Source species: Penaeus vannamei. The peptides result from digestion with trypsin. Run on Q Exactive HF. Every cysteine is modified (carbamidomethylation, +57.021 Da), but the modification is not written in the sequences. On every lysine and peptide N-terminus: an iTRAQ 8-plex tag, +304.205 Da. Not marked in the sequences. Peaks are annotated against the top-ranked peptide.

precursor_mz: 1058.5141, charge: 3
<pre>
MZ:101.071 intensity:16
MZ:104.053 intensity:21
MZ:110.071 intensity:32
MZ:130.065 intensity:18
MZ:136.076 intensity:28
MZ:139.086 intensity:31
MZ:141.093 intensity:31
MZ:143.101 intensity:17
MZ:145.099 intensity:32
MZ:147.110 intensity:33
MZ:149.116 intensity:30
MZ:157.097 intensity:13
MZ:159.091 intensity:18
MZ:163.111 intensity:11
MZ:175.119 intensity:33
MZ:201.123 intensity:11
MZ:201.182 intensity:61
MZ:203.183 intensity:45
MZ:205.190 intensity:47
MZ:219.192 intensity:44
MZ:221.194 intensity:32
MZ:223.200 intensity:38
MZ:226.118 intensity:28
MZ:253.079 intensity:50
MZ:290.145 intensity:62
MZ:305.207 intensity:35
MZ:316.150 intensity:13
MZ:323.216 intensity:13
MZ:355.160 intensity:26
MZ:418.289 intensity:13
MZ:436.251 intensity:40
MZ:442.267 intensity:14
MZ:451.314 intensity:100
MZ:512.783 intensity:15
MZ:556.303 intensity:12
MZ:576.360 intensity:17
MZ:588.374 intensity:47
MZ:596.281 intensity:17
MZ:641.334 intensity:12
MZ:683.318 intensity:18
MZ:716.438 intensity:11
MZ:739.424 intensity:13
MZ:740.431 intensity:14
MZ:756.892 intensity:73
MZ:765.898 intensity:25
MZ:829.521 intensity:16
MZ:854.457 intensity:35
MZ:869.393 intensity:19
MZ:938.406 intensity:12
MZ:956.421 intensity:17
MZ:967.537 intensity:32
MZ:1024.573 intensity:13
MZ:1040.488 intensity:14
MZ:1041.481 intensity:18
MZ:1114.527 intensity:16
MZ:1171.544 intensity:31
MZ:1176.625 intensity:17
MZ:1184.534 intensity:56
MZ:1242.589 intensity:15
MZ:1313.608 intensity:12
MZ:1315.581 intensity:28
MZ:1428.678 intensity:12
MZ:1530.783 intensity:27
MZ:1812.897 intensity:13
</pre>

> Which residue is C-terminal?
Lysine (K).

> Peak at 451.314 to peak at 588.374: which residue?
They sit 137.060 apart, and that matches histidine (H) (residue mass 137.059).

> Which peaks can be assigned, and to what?
451.314 (y1 +K), 588.374 (y2 +H), 716.438 (y3 +Q), 829.521 (y4 +L), 1176.625 (y7 +SME), 1530.783 (y10 +PQE), 765.898 (y10++), 436.251 (b1 +M), 596.281 (b2 +C), 683.318 (b3 +S), 869.393 (b4 +W), 956.421 (b5 +S), 1184.534 (b7 +LD), 1315.581 (b8 +M), 1428.678 (b9 +L), 756.892 (y10-H2O++), 938.406 (b5-H2O), 316.150 (int(SLD)), 355.160 (int(PQE)), 101.071 (imm(Q)), 104.053 (imm(M)), 110.071 (imm(H)), 159.091 (imm(W))

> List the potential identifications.
MCSWSLDMLSQPQESMELQHK (almost certain)